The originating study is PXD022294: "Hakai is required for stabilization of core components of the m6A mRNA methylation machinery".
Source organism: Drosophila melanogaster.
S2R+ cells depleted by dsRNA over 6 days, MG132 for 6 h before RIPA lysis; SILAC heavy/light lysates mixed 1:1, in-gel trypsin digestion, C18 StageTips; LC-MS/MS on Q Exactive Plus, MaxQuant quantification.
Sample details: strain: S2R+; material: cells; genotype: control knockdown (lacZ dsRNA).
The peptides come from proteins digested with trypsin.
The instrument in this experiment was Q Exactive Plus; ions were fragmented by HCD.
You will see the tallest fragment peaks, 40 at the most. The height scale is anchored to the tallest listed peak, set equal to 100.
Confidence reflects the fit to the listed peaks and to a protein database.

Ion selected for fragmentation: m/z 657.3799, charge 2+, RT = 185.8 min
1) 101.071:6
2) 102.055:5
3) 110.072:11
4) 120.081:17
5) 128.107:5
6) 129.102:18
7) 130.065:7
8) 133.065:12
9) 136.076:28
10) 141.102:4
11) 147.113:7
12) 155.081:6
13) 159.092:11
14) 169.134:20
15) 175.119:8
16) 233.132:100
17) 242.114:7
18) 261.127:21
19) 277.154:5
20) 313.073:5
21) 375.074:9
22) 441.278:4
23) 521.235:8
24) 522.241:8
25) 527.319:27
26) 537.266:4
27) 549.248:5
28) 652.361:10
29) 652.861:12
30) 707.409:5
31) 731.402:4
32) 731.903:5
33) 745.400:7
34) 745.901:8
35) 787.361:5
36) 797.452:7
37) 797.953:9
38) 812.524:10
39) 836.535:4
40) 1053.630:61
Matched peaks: y1 at 147.113 | y8 at 812.524 | y11 at 1053.630 | y11++ at 527.319 | b2 at 261.127 | y1-H2O at 129.102 | y9-H2O++ at 441.278 | a2 at 233.132 | int(PG) at 155.081 | int(PGS) at 242.114
Suggested sequence: M[Oxidation]IPGSPLAAILSK
Assignment confidence: 0.90
Elemental formula: C59H104N14O17S; Precursor error: +2.1 ppm; Bond coverage: 3 of 12; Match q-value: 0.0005; From protein: tRNA (guanine(26)-N(2))-dimethyltransferase (Trm1, Q9VK89)